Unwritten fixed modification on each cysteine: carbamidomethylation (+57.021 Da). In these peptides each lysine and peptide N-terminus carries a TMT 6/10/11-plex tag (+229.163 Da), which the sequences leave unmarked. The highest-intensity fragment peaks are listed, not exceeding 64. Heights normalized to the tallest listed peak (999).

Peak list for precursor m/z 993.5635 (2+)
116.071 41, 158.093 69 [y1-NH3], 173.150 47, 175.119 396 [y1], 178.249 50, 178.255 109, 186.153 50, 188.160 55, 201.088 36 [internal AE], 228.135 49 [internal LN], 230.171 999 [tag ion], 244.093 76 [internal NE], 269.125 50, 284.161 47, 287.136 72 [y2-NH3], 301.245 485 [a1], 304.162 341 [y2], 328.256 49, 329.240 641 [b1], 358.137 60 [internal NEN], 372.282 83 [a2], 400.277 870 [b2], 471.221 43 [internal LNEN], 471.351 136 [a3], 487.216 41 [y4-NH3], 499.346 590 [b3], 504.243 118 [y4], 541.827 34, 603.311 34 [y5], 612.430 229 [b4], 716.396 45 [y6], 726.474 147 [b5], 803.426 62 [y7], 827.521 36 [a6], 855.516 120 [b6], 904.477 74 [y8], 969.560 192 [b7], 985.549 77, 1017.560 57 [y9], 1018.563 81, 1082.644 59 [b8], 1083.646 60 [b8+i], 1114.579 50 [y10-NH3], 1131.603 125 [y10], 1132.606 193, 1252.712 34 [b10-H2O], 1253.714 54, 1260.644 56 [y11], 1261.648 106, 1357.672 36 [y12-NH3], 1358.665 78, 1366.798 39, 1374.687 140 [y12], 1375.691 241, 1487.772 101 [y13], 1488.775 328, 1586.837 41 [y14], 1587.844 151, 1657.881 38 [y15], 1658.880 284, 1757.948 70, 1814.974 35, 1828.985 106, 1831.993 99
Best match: VAVLNENLTSLVAEER (confidence 99%)
Chemical formula: C83[13C]4H149N22[15N]O29; Bond coverage: 14 of 15; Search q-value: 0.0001; Source protein: Histidine kinase (Dhaf_0099, B8FY63); Protein's organism: Desulfitobacterium hafniense; Precursor neutral mass: 1985.112 Da; Order not shown by the fragments: A13-E14

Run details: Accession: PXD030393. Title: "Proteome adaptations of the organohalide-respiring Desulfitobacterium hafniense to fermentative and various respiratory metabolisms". Sample organism: Desulfitobacterium hafniense DCB-2. Sample conditions: strain: DCB-2; material: cells; extract: OFF-Gel peptide fraction; fraction: 01. Protein digestion was performed with trypsin. Setup: Orbitrap Fusion Lumos, HCD.